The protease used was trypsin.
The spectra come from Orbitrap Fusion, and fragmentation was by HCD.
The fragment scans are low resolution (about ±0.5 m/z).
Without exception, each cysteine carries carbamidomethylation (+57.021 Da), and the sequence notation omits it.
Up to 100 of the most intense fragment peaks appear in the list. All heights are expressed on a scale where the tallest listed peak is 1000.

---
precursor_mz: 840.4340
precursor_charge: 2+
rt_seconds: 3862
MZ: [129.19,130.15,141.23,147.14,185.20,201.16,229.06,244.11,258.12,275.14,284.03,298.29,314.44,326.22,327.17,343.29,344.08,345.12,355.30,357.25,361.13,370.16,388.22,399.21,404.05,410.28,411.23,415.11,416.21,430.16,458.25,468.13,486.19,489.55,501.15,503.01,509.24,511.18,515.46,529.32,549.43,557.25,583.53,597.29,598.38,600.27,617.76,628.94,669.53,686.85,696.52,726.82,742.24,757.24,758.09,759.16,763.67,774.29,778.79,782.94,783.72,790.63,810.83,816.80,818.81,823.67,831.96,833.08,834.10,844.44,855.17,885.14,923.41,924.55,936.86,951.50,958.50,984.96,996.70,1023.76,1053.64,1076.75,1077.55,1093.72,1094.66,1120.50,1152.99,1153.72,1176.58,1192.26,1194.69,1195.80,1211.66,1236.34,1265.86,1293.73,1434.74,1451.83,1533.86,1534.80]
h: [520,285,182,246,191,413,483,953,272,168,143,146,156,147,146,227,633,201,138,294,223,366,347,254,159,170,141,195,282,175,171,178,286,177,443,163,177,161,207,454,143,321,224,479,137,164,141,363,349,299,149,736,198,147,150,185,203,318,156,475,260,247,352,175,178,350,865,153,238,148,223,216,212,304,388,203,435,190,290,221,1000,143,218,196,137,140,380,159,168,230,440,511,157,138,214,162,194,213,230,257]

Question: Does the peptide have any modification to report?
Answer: No reportable modification.

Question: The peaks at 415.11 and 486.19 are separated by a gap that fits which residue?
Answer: The step is 71.08; alanine (A) has residue mass 71.04 and matches it.

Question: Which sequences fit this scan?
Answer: {"DLDAATAVYRDTLGAK": 0.99}

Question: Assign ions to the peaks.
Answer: 147.14 is y1; 275.14 is y3; 388.22 is y4; 923.41 is y8; 1093.72 is y10; 1194.69 is y11; 1451.83 is y14; 726.82 is y14²⁺; 782.94 is y15²⁺; 229.06 is b2; 344.08 is b3; 415.11 is b4; 486.19 is b5; 757.24 is b8; 1533.86 is b15; 258.12 is y3-NH3; 370.16 is y4-H2O; 1176.58 is y11-H2O; 326.22 is b3-H2O; 468.13 is b5-H2O; 201.16 is a2; 458.25 is a5; 1434.74 is y14-NH3 or a14; 1094.66 is y10 M+1; 1534.80 is b15 M+1

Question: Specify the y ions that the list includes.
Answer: y1, y3, y4, y8, y10, y11, y14 and y15.

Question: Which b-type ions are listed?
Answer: b2, b3, b4, b5, b8 and b15.

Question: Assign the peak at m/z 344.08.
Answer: m/z 344.08, ion b3, the first 3 residues (DLD), charge 1+.

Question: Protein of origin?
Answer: methylmalonyl-CoA epimerase (epm, Q84FV9), residues 14 to 29.